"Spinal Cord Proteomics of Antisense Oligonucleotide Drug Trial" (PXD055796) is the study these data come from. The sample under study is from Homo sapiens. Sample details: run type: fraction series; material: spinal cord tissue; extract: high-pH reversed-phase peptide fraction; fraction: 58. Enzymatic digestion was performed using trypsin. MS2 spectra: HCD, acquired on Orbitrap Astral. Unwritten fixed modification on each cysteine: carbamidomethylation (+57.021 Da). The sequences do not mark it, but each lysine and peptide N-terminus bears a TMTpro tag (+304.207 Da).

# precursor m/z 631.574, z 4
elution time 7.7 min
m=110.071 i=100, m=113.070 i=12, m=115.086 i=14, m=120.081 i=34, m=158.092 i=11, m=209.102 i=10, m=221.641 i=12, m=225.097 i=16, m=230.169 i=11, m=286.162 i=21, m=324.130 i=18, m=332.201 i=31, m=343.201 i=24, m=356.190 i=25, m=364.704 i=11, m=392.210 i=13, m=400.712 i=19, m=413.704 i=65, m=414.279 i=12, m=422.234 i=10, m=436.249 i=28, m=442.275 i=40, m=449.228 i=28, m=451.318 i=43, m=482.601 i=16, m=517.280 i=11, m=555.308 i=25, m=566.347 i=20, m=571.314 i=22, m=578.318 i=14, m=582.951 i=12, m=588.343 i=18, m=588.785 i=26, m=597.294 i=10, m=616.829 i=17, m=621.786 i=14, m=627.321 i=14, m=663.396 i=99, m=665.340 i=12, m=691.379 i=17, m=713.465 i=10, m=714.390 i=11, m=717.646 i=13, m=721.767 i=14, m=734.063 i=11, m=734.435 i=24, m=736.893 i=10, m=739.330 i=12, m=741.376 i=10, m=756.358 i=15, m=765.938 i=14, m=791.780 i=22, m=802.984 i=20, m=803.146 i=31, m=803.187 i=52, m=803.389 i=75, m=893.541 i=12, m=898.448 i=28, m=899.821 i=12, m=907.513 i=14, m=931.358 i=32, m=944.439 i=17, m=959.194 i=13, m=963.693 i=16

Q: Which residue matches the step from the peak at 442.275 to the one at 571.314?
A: They sit 129.039 apart, and that matches glutamate (E) (residue mass 129.043).

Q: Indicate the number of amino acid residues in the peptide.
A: Number of residues: 16.

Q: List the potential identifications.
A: HER[+0.9840]DAFDTLFDHAPDK (confidence 90%)

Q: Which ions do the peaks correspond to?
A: 110.071: immonium H, 120.081: immonium F, 209.102: int(HA), 221.641: b1++, 286.162: b2++, 324.130: int(DHA), 332.201: y3++, 356.190: b3-NH3++, 364.704: b3++, 413.704: b4-NH3++, 414.279: a1, 436.249: y5++, 442.275: b1, 449.228: b5-NH3++, 451.318: y1, 566.347: y2, 571.314: b2, 588.785: b7++, 597.294: b12+++, 627.321: prec-NH3++++, 663.396: y3, 734.435: y4, 898.448: y13++